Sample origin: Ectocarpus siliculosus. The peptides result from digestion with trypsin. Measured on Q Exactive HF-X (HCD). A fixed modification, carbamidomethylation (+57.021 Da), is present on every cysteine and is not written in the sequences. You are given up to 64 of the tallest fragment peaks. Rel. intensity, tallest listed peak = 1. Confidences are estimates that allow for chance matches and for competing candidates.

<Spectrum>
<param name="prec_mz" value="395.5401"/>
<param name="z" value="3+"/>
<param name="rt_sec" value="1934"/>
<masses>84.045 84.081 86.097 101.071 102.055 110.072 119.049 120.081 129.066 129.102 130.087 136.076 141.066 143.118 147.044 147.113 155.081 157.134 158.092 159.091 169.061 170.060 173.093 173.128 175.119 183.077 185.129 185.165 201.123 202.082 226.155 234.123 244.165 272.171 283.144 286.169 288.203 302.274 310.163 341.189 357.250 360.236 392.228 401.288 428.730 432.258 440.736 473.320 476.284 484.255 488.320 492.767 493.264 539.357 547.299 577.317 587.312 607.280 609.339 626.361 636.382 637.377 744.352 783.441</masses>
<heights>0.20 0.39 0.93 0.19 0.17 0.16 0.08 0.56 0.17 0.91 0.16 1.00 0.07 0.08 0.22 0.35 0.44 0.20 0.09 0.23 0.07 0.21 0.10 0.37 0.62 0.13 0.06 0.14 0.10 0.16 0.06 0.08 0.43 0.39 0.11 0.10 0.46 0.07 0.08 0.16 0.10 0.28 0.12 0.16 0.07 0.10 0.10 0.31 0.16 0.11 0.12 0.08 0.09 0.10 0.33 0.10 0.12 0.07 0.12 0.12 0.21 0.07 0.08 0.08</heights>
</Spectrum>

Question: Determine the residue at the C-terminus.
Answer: Arginine, R.

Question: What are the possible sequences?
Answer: EASNFYLGKR (prob. 99%)

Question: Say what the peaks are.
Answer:
84.045,E-H2O immonium
84.081,K-NH3 immonium
86.097,L/I immonium
102.055,a1
120.081,F immonium
136.076,Y immonium
158.092,y1-NH3
173.093,a2
175.119,y1
183.077,b2-H2O
360.236,y3
392.228,y6²⁺
440.736,y7-NH3²⁺
473.320,y4
484.255,y8-NH3²⁺
492.767,y8²⁺
636.382,y5

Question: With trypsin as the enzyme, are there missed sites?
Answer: missed=1; after K9.